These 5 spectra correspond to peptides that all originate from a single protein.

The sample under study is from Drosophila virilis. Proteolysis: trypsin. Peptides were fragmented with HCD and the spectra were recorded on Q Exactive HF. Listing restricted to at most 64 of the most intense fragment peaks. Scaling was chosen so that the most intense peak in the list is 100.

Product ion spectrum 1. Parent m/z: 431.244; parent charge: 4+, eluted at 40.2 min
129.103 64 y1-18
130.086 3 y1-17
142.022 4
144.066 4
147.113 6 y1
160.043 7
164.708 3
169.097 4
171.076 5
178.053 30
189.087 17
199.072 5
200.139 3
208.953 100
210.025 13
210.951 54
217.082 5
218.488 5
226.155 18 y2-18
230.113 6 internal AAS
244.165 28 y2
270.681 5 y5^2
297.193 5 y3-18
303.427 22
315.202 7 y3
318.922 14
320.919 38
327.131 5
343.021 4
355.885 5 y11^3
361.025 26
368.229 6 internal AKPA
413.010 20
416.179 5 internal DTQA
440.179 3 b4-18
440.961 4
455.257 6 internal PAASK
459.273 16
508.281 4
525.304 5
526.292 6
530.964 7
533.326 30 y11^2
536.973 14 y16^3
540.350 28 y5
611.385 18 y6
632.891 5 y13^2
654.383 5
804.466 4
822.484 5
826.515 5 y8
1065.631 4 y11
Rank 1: [Acetyl]-ADTQAKPAASKAPKAPK - secure

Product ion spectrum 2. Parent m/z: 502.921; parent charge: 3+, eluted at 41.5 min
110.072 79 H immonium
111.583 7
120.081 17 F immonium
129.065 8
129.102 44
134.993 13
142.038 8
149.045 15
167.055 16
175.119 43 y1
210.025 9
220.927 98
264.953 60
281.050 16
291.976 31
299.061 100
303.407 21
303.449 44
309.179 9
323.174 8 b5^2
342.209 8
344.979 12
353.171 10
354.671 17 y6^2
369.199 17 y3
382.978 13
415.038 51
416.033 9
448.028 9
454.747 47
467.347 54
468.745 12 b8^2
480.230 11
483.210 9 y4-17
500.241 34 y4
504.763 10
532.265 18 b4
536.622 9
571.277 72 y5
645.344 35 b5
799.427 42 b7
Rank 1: FNRNLPGHAMGHR - secure

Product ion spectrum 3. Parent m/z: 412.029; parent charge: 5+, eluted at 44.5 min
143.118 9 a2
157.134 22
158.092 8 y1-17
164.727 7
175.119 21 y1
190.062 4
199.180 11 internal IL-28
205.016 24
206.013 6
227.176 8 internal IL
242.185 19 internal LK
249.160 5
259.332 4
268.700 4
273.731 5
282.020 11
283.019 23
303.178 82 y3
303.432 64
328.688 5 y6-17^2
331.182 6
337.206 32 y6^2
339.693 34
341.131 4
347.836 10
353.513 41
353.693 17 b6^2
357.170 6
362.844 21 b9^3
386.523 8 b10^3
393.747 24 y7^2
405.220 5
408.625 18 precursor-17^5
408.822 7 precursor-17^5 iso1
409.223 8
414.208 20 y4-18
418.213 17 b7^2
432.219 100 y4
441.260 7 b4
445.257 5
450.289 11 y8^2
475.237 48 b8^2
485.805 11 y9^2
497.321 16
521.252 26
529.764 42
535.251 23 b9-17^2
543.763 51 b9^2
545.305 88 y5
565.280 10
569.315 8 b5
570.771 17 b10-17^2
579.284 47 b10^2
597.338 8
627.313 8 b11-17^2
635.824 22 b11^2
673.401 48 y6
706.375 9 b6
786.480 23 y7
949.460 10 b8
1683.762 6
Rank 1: GLRNQHENHAILKIEGAR - secure

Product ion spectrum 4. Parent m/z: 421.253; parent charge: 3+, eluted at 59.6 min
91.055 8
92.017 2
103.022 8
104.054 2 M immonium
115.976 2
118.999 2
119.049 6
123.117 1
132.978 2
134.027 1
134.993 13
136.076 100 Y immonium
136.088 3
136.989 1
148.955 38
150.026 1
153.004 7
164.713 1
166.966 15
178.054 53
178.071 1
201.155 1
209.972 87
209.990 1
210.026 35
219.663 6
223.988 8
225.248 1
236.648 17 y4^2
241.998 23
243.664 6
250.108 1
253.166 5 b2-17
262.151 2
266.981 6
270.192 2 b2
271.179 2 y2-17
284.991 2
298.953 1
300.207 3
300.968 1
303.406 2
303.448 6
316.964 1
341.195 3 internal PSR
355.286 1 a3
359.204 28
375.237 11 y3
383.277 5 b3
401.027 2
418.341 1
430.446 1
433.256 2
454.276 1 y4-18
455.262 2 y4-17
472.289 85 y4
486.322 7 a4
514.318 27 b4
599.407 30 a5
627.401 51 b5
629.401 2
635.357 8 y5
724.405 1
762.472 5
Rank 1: IRIMLYPSRI - secure

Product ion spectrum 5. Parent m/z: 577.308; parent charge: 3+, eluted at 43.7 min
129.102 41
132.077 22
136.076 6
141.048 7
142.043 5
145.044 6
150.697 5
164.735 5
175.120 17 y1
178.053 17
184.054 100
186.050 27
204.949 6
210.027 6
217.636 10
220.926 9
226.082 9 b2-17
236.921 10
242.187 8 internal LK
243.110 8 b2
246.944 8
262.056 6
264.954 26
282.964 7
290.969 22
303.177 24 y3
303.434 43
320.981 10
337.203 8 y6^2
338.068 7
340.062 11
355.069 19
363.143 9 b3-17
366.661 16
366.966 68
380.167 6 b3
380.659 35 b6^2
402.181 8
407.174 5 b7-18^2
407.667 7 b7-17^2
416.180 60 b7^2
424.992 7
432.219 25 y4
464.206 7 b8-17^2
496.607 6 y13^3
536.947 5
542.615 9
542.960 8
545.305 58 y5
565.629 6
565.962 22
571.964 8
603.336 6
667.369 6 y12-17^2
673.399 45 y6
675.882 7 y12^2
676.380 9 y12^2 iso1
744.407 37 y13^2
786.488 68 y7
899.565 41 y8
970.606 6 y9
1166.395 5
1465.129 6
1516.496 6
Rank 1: NQHENHAILKIEGAR - secure

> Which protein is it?
Large ribosomal subunit protein eL33 (Dvir\GJ24565, B4LZC4).

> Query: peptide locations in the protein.
ADTQAKPAASKAPKAPK (2-18), GLRNQHENHAILKIEGAR (64-81), NQHENHAILKIEGAR (67-81), FNRNLPGHAMGHR (137-149), IRIMLYPSRI (150-159).

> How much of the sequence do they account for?
The peptides include 58 of the 159 residues of the protein (36%).